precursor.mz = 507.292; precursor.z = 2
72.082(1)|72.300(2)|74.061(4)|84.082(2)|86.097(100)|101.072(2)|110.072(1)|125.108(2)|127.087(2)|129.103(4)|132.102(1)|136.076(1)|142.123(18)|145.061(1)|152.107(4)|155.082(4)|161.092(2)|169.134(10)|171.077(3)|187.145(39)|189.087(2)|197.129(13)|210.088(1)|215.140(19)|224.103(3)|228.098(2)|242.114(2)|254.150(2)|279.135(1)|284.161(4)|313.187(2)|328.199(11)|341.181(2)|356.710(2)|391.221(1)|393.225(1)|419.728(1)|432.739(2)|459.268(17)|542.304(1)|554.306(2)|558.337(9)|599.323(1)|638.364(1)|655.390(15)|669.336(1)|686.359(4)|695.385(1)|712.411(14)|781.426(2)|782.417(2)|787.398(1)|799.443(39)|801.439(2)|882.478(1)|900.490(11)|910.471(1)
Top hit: ITSGPVGRNL (99%)
Mods: none | Theoretical neutral mass: 1012.5665 Da | Matched intensity: 83% | Cleavages seen: 7 of 9 | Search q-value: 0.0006 | Measured neutral mass: 1012.569 Da | Order not fixed by the main ion series: G7-N9
Fragment annotation: 72.082 = imm V; 74.061 = imm T; 86.097 = imm L/I; 127.087 = GP-CO internal; 132.102 = y1; 145.061 = SG internal; 155.082 = GP internal; 161.092 = TS-CO internal; 171.077 = TS-H2O internal; 187.145 = a2; 189.087 = TS internal; 197.129 = b2-H2O; 215.140 = b2; 224.103 = SGP-H2O internal; 242.114 = SGP internal; 254.150 = GPV internal; 284.161 = b3-H2O; 328.199 = y6^2+; 341.181 = b4-H2O; 356.710 = y7^2+; 391.221 = y8-H2O^2+; 432.739 = b9-H2O^2+; 459.268 = y4; 558.337 = y5; 638.364 = y6-NH3; 655.390 = y6; 695.385 = y7-NH3; 712.411 = y7; 781.426 = y8-H2O; 782.417 = y8-NH3; 799.443 = y8; 882.478 = b9; 900.490 = y9

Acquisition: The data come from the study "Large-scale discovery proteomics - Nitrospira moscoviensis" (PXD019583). The sample is from Nitrospira moscoviensis. Sample details: strain: M-1; genome: NZ_CP011801.1; material: cells; medium: NOB mineral salts medium with nitrite; setting: membrane bioreactor, steady state; extract: membrane protein fraction (DDM solubilised). The peptides come from proteins digested with chymotrypsin. The peptides were measured on Q Exactive.